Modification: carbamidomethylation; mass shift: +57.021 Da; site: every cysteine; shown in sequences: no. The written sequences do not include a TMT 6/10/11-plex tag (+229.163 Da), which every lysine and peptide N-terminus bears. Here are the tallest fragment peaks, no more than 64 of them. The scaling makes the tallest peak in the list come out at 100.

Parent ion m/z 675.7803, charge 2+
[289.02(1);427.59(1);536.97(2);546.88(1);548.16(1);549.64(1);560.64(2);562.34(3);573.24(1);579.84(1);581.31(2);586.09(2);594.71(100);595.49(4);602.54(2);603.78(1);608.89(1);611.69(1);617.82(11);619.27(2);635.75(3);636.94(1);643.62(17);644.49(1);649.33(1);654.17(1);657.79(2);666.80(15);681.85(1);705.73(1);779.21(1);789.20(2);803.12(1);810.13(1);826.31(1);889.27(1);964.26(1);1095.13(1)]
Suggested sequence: unidentified
Measured neutral mass: 1349.546 Da

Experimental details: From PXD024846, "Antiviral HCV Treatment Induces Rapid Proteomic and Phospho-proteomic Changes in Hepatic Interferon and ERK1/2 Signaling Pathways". This one is from Homo sapiens. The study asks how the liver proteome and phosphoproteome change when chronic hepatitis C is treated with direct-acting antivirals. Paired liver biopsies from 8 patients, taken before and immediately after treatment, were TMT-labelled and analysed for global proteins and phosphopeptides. Conditions of this sample: material: liver biopsy; clinical group: chronic hepatitis C virus infection; treatment: before and after direct-acting antiviral therapy mixed in TMT plex. The spectra were recorded on Orbitrap Fusion. Expect fragment mass errors of up to 0.5 m/z.